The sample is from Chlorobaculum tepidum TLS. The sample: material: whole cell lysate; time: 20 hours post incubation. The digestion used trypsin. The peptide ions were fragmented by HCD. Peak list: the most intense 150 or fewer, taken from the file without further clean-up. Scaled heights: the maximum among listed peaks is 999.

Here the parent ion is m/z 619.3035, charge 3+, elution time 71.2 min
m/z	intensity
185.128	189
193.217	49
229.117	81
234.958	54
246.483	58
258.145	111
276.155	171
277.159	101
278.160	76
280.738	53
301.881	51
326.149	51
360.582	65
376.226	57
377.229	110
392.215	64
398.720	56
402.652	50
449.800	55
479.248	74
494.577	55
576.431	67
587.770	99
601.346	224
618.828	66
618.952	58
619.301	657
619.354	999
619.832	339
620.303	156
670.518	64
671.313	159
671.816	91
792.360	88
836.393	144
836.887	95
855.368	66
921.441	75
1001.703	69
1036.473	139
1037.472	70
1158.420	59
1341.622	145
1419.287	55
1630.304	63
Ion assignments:
185.128  b2
392.215  y4
479.248  y5
619.301  prec+++
671.313  y13++
671.816  y13++ 13C
792.360  y16-NH3++
836.393  y17++
921.441  y9
1036.473  y10
1037.472  y10 13C
1341.622  y13
Best match: ALAGTTPAHDAANWSGSTK, probability 90%
Calculated mass: 1854.8860 Da; Precursor error: +1.4 ppm; Bonds covered: 6 of 18; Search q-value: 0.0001; Source protein: Hydroxylamine reductase (hcp, Q8KBT4); Position in protein: 93-111; Order not shown by the fragments: A1-L2, A3-T6, P7-H9, A11-W14, G16-K19